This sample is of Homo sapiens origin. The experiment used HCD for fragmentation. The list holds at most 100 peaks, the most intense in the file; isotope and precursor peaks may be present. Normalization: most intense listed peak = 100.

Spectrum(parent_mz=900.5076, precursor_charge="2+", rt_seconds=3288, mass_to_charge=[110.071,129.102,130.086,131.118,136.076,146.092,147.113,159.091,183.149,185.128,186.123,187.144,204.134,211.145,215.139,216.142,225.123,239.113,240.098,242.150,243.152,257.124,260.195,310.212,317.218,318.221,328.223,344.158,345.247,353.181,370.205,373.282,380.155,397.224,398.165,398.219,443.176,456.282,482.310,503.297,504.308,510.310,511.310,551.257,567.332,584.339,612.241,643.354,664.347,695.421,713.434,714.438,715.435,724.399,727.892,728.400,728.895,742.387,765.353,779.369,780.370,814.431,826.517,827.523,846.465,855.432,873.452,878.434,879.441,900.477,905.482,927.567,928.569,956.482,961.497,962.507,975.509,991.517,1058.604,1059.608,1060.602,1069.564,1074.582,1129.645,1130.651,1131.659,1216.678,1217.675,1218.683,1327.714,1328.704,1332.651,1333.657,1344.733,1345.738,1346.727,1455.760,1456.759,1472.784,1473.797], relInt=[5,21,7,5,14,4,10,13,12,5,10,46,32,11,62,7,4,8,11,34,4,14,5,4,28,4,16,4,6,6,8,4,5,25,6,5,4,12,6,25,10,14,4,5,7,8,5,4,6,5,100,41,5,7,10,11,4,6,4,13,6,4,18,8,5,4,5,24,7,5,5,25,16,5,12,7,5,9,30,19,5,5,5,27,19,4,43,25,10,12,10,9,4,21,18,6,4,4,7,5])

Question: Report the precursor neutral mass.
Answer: Using (m/z − 1.00728) × 2, the mass is 1799.001 Da.

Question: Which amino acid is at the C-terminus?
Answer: K, that is, lysine.

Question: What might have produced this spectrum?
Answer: TLLQQSAMTLPLWIGK
Confidence: 0.99

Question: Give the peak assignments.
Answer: 129.102 -> y1-H2O, 130.086 -> y1-NH3, 147.113 -> y1, 159.091 -> immonium W, 183.149 -> internal LP-CO, 186.123 -> y2-H2O, 187.144 -> a2, 204.134 -> y2, 211.145 -> internal LP, 215.139 -> b2, 216.142 -> b2 isotope, 242.150 -> internal LQ, 243.152 -> internal LQ isotope, 257.124 -> internal QQ, 310.212 -> b3-H2O, 317.218 -> y3, 318.221 -> y3 isotope, 328.223 -> b3, 344.158 -> internal QQS, 370.205 -> internal LQQ, 397.224 -> internal PLW, 456.282 -> b4, 503.297 -> y4, 510.310 -> internal LPLW, 511.310 -> internal LPLW isotope, 567.332 -> internal PLWIG, 584.339 -> b5, 713.434 -> y6, 714.438 -> y6 isotope, 715.435 -> y6 2nd isotope, 724.399 -> b7-H2O, 727.892 -> y13-H2O++, 728.400 -> y13-H2O++ isotope, 728.895 -> y13-H2O++ 2nd isotope, 826.517 -> y7, 827.523 -> y7 isotope, 855.432 -> b8-H2O, 873.452 -> b8, 927.567 -> y8, 928.569 -> y8 isotope, 956.482 -> b9-H2O, 1058.604 -> y9, 1059.608 -> y9 isotope, 1060.602 -> y9 2nd isotope, 1069.564 -> b10-H2O, 1129.645 -> y10, 1130.651 -> y10 isotope, 1131.659 -> y10 2nd isotope, 1216.678 -> y11, 1217.675 -> y11 isotope, 1218.683 -> y11 2nd isotope, 1327.714 -> y12-NH3, 1344.733 -> y12, 1345.738 -> y12 isotope, 1455.760 -> y13-NH3, 1456.759 -> y13-NH3 isotope, 1472.784 -> y13, 1473.797 -> y13 isotope

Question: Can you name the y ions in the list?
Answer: y1, y2, y3, y4, y6, y7, y8, y9, y10, y11, y12 and y13.

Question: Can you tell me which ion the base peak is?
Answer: The identity of the m/z 713.434 peak is y6: the last 6 residues (PLWIGK), charge 1+.

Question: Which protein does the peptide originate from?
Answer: SAGA-associated factor 29 (SGF29, Q96ES7), residues 121 to 136.

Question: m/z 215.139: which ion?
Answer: m/z 215.139 is b2: the first 2 residues (TL), charge 1+.